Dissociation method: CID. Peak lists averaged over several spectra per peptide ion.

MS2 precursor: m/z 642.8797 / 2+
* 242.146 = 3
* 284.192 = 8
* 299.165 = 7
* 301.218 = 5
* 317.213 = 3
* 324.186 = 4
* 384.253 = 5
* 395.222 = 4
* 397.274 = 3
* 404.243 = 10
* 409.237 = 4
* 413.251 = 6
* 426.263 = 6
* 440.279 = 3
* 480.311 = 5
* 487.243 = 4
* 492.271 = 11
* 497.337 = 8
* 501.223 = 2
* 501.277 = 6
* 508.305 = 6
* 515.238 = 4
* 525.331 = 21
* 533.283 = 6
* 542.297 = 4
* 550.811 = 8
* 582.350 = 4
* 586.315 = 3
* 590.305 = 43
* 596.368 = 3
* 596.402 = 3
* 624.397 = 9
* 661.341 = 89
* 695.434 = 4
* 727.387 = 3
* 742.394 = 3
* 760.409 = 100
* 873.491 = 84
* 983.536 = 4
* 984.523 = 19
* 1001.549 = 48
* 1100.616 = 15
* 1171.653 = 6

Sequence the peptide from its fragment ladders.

Given a precursor m/z of 642.8797 and a charge of 2+, the neutral mass equals 1283.745 Da.

y series, C-terminal end first, starting from the mass of water plus a proton (19.018):
y 317.213: +298.195 = a stretch of undetermined residues
y 404.243: +87.030 = S
y 533.283: +129.040 = E
y 590.305: +57.022 = G
y 661.341: +71.036 = A
y 760.409: +99.068 = V
y 873.491: +113.082 = L/I
y 1001.549: +128.058 = Q
y 1100.616: +99.067 = V
y 1171.653: +71.037 = A
Subtracting the last y ion from MH+: 113.10 = L/I

We read the b series from the N-terminus, starting from a proton (1.007):
b 284.192: +283.185 = a stretch of undetermined residues
b 525.331: +241.139 = a gap that may be L/I + Q (this step gives no order)
b 624.397: +99.066 = V
b 695.434: +71.037 = A

Combined: LAVQLVAGES<298.195>. These steps give only the mass of each gap. Leu and Ile weigh the same, so both are written L.

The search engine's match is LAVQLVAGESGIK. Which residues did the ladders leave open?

Gap 298.195 -> GIK (298.200)
Calculated mass 1283.745 Da; observed 1283.745 Da.

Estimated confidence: secure
Labelled peaks:
  242.146 internal-QL
  284.192 b3
  299.165 internal-AVQ
  317.213 y3
  395.222 b4-NH3
  404.243 y4
  440.279 internal-VQLV
  492.271 y10-H2O++
  497.337 a5
  501.277 y10++
  508.305 b5-NH3
  525.331 b5
  533.283 y5
  542.297 y11-NH3++
  550.811 y11++
  590.305 y6
  596.402 a6
  624.397 b6
  661.341 y7
  695.434 b7
  742.394 y8-H2O
  760.409 y8
  873.491 y9
  983.536 y10-H2O
  984.523 y10-NH3
  1001.549 y10
  1100.616 y11
  1171.653 y12